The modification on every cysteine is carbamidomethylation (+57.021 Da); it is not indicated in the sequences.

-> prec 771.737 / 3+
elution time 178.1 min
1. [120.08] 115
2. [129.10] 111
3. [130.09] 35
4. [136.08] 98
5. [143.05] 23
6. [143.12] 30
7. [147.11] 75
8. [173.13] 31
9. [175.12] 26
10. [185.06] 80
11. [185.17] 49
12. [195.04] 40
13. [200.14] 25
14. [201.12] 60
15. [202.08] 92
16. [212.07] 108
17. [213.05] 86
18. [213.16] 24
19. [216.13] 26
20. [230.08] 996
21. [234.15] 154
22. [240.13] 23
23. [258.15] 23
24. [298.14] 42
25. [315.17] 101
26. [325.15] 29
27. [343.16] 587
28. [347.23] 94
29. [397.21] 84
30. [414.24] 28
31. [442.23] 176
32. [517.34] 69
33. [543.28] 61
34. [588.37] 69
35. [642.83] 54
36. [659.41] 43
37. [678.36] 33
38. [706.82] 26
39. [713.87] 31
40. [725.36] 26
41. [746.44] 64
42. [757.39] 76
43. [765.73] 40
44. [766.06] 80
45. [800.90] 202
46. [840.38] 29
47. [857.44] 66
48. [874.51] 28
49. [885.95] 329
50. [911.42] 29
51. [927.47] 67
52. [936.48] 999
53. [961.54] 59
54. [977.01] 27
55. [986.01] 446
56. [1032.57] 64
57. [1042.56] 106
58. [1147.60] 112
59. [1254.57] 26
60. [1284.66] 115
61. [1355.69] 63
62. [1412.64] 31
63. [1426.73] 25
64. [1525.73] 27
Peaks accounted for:
- 147.11: y1
- 234.15: y2
- 347.23: y3
- 517.34: y5
- 588.37: y6
- 659.41: y7
- 746.44: y8
- 874.51: y9
- 961.54: y10
- 1032.57: y11
- 1147.60: y12
- 1284.66: y13
- 642.83: y13++
- 1355.69: y14
- 678.36: y14++
- 1426.73: y15
- 713.87: y15++
- 757.39: y16++
- 800.90: y17++
- 857.44: y18++
- 885.95: y19++
- 936.48: y20++
- 986.01: y21++
- 1042.56: y22++
- 230.08: b2
- 343.16: b3
- 442.23: b4
- 543.28: b5
- 129.10: y1-H2O
- 130.09: y1-NH3
- 216.13: y2-H2O
- 927.47: y20-H2O++
- 977.01: y21-H2O++
- 212.07: b2-H2O
- 213.05: b2-NH3
- 325.15: b3-H2O
- 202.08: a2
- 315.17: a3
- 414.24: a4
- 765.73: parent-H2O+++
- 766.06: parent-NH3+++
- 173.13: VT-CO internal
- 185.17: LV-CO internal
- 201.12: VT internal
- 213.16: LV internal
- 240.13: VTG-H2O internal
- 258.15: VTG internal
Plausible peptides: {"DNLVTGLSSAAHDASQSAAGLLSK": "99%"}
Mods: none | Molecular formula: C96H161N29O37 | Calculated monoisotopic mass: 2312.1608 Da | Intensity explained: 89% | Backbone bonds with an ion: 21 of 23 | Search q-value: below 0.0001 | Order not fixed by the main ion series: D1-N2, G20-L21

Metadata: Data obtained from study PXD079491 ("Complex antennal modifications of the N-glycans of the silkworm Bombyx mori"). Organism of origin: Bombyx mori. Sample details: extract: HILIC glycopeptide enrichment, trypsin in-solution digest. The protease here was trypsin. Note that the data were acquired on Q Exactive HF with HCD fragmentation.